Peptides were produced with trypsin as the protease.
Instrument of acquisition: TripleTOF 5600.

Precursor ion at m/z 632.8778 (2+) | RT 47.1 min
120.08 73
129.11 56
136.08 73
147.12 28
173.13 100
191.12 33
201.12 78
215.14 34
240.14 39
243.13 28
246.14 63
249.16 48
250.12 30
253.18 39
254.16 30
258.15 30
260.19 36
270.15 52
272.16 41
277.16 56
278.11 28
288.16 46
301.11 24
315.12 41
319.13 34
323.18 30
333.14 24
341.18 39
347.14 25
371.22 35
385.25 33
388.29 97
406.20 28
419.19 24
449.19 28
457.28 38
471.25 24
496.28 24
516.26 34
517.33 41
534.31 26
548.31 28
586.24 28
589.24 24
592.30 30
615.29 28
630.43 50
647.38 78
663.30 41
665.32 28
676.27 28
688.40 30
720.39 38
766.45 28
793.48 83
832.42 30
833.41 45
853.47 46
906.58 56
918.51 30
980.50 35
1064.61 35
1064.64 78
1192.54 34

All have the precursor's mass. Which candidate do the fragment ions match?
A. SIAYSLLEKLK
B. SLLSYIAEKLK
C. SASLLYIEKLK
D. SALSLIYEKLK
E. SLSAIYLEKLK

SLSAIYLEKLK, listed as E.

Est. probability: 0.99
Peak annotations:
| m/z | ion |
|---|---|
| 260.19 | y2 |
| 388.29 | y3 |
| 517.33 | y4 |
| 630.43 | y5 |
| 793.48 | y6 |
| 906.58 | y7 |
| 1064.64 | y9 |
| 201.12 | b2 |
| 288.16 | b3 |
| 270.15 | b3-H2O |
| 341.18 | b4-H2O |
| 173.13 | a2 |
| 272.16 | int. LSA |
| 385.25 | int. LSAI |
| 406.20 | int. YLE |
| 136.08 | immonium Y |